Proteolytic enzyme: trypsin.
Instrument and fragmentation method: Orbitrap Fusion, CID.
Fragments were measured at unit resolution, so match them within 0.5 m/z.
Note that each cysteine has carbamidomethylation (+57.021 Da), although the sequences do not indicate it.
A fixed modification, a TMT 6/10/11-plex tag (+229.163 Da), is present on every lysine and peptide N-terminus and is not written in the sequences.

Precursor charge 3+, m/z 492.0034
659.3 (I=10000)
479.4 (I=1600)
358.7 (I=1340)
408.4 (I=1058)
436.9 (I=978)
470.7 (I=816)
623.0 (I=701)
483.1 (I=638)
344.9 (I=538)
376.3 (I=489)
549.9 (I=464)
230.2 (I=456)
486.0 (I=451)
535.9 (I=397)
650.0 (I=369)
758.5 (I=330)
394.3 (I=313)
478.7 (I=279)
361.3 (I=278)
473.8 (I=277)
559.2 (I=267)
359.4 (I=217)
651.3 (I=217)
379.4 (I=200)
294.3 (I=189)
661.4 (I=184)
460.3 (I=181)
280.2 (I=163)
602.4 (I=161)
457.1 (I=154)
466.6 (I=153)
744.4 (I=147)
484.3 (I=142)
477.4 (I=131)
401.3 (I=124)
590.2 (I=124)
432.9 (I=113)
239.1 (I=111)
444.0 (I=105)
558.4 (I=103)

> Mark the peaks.
y_1 +K 376.3
y_4 +GLL 659.3
y_5 +V 758.5
b_2^2+ +KE 358.7
b_3^2+ +V 408.4
b_4^2+ +G 436.9
b_6^2+ +LL 549.9

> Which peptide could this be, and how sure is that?
KEVGLLK
Assignment confidence: 98%

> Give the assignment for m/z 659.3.
For m/z 659.3, the assignment is y_4: the last 4 residues (GLLK), charge 1+.

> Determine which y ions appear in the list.
y1, y4 and y5.